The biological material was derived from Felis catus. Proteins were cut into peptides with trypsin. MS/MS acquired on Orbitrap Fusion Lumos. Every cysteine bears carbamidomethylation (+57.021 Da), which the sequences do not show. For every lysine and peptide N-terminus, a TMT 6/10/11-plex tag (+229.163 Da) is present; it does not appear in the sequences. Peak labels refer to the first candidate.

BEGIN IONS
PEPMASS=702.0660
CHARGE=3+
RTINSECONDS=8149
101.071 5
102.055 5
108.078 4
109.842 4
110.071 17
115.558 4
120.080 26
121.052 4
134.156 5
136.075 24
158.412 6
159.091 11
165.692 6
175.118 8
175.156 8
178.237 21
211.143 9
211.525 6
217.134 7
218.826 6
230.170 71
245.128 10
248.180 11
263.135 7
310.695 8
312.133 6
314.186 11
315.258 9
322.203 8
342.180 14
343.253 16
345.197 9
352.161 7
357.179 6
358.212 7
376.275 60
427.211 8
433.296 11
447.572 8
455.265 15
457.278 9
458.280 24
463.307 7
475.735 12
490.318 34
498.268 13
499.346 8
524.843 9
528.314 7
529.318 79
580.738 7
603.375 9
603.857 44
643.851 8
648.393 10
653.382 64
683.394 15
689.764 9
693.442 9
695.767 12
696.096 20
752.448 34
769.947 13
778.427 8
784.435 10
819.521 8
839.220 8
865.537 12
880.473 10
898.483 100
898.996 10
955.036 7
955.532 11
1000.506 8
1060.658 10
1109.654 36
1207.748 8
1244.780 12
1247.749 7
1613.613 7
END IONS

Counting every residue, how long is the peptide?
15 residues long.

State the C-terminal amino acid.
Residue: lysine (K).

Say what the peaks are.
120.080 = Imm-F | 136.075 = Imm-Y | 217.134 = PF-CO internal | 230.170 = whole tag | 245.128 = PF internal | 342.180 = PPF internal | 345.197 = b(1) | 358.212 = PFL internal | 376.275 = y(1) | 455.265 = PPFL internal | 457.278 = PFLV internal | 458.280 = b(2) | 490.318 = y(2) | 529.318 = b(3) | 603.857 = y(8)++ | 653.382 = y(3) | 683.394 = b(5) | 752.448 = y(4) | 784.435 = b(6) | 865.537 = y(5) | 880.473 = b(7)-H2O | 898.483 = b(7) | 1109.654 = y(7)

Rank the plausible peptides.
DLAPGTNPPFLVYNK, confident, 99%

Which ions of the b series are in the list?
b1, b2, b3, b5, b6 and b7.